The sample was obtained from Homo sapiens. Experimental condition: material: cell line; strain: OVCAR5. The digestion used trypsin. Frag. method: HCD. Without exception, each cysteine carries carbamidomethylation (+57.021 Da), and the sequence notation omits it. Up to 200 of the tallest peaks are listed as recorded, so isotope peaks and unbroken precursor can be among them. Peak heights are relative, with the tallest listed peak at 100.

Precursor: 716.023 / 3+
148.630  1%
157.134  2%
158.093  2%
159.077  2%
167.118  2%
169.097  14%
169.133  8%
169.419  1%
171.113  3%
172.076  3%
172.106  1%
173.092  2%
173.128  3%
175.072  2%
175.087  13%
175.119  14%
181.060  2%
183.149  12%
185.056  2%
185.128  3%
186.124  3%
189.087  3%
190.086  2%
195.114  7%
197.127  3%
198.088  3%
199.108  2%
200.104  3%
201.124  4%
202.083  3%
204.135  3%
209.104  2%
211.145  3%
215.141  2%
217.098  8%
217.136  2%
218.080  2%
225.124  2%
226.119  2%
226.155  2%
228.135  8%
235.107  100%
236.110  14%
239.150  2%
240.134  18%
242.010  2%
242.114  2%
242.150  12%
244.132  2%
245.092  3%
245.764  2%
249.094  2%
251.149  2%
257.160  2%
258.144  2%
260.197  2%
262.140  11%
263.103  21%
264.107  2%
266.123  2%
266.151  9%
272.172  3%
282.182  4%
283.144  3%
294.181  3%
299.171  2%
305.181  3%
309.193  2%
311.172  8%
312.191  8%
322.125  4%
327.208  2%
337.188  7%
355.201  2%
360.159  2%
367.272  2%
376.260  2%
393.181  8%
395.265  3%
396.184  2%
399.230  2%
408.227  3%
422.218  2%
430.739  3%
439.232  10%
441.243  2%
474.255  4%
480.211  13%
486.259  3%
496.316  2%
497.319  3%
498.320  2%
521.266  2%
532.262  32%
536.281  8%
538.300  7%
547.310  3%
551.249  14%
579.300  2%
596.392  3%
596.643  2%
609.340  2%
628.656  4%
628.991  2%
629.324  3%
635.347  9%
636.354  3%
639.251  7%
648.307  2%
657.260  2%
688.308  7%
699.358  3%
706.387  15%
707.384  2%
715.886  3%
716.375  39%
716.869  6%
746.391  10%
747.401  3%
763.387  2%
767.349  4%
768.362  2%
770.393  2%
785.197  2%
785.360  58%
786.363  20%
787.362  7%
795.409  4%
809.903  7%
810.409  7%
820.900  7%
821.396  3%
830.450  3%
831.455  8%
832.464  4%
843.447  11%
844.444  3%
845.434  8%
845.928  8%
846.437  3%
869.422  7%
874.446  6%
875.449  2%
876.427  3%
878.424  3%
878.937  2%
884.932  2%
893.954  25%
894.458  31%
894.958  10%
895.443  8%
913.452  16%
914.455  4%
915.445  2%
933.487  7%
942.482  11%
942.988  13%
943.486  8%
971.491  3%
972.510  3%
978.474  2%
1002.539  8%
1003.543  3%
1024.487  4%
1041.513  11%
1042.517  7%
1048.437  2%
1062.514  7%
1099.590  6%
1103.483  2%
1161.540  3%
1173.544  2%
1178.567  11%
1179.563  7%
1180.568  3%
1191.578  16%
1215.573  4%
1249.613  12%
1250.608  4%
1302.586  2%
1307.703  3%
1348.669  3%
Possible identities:
  DFPPAAAQVAHQKPHASMDK - 99%
Modifications: none; Formula: C94H144N28O28S; Intensity explained: 57%; Taxon: Homo sapiens; Stretches of unproven order: D1-F2, A6-Q8, D19-K20
Interpreted peaks: internal AS 159.077; internal PP-CO 167.118; internal PA 169.097; internal VA 171.113; internal AQ-CO 172.106; internal PP 195.114; internal AQ 200.104; internal AH 209.104; internal KP 226.155; internal QV 228.135; a2 235.107; a2+i 236.110; internal PAA 240.134; y2-H2O 244.132; b2-H2O 245.092; internal QK 257.160; y2 262.140; b2 263.103; b2+i 264.107; internal HQ 266.123; internal PPA 266.151; internal AQV 299.171; internal PAAA 311.172; internal PPAA 337.188; b3 360.159; y3 393.181; internal PPAAA 408.227; internal PAAAQ 439.232; y4 480.211; y9²⁺ 521.266; internal PPAAAQ 536.281; internal PAAAQV 538.300; y5 551.249; y18³⁺ 628.656; y18³⁺+i 628.991; y18³⁺+2i 629.324; internal PHASMD 639.251; y6 688.308; y7-H2O 767.349; y7 785.360; y7+i 786.363; y7+2i 787.362; y15²⁺ 809.903; y15²⁺+i 810.409; y16²⁺ 845.434; y16²⁺+i 845.928; y16²⁺+2i 846.437; y17-H2O²⁺ 884.932; y17²⁺ 893.954; y17²⁺+i 894.458; y17²⁺+2i 894.958; y8-H2O 895.443; y8 913.452; y8+i 914.455; y18-H2O²⁺ 933.487; y18²⁺ 942.482; y18²⁺+i 942.988; y18²⁺+2i 943.486; y9-NH3 1024.487; y9 1041.513; y9+i 1042.517; y10-NH3 1161.540; y10 1178.567; y10+i 1179.563; y10+2i 1180.568; b12-H2O 1215.573; y11 1249.613; y11+i 1250.608; y12 1348.669